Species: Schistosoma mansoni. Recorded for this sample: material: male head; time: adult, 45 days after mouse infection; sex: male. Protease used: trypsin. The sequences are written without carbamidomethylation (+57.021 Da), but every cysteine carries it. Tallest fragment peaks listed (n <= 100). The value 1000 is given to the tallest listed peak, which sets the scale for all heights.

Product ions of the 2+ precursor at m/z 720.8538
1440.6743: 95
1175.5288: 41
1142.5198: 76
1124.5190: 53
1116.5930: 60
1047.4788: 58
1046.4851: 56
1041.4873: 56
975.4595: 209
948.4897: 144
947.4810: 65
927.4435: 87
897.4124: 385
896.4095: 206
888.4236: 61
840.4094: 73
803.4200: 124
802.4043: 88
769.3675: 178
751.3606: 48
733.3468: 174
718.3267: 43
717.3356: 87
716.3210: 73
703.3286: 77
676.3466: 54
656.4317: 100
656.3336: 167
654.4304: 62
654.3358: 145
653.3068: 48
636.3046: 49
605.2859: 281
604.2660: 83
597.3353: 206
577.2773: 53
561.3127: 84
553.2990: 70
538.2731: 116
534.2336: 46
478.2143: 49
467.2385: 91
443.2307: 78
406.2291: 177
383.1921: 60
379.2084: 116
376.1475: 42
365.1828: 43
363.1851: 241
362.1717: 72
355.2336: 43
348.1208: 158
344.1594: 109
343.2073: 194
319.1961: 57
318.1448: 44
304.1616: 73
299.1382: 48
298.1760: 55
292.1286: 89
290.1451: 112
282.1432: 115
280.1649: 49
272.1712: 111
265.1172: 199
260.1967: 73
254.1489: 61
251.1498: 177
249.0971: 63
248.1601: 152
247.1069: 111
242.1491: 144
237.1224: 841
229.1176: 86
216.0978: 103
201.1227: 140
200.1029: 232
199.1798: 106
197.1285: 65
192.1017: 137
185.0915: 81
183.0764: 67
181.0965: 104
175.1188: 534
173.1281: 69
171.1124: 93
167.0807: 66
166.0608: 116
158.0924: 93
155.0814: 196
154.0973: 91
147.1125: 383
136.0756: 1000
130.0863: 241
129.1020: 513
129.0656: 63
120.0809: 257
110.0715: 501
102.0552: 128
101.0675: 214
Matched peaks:
120.0809,imm F
129.1020,y1-H2O
130.0863,y1-NH3
147.1125,y1
183.0764,b2-NH3
200.1029,b2
248.1601,y2
282.1432,b3-NH3
319.1961,y3
383.1921,b4-NH3
406.2291,y4
553.2990,y5
654.3358,y6
751.3606,y7-H2O
769.3675,y7
840.4094,y8
927.4435,y9
1041.4873,y10
1124.5190,y11-H2O
1142.5198,y11
1175.5288,b12-H2O
Best candidate: QAVTNSAN[Deamidated]TFSATK
How sure: 0.99
Modified residues: deamidation on N8; Formula: C60H97N17O24; Calculated mass: 1439.6892 Da; Precursor mass error: +2.6 ppm; Matched intensity: 22%; Bond coverage: 12 of 13; Protein match: Putative heat shock protein 70 (Hsp70) (A0A3Q0KK62); Residues: 85-98; Species: Schistosoma mansoni; Measured neutral mass: 1439.693 Da; Stretches of unproven order: Q1-A2